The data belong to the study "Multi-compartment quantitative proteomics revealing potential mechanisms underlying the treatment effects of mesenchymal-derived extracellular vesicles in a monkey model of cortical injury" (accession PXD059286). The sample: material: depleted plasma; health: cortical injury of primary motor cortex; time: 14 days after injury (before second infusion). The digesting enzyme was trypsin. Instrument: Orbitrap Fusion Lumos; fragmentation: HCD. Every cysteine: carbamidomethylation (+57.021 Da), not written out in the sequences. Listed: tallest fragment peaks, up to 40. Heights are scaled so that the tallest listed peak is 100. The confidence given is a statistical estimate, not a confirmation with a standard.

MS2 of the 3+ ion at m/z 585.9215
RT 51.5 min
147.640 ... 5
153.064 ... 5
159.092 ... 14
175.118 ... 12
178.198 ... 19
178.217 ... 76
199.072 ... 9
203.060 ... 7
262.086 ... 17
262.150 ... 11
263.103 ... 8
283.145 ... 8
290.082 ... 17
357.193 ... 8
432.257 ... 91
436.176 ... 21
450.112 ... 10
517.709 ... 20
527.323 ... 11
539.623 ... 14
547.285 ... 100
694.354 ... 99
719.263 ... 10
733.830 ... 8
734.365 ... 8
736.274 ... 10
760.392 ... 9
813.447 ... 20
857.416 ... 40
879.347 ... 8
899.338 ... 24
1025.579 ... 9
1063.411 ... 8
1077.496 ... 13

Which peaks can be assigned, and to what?
547.285 → y5
694.354 → y6
432.257 → y4
857.416 → y7
899.338 → b7
290.082 → b2
262.086 → a2
1077.496 → y9
175.118 → y1
262.150 → y2
450.112 → b3
736.274 → b6
733.830 → y12++
263.103 → internal-FD

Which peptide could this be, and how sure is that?
1) CECKTGYYFDGISR (confidence 99%)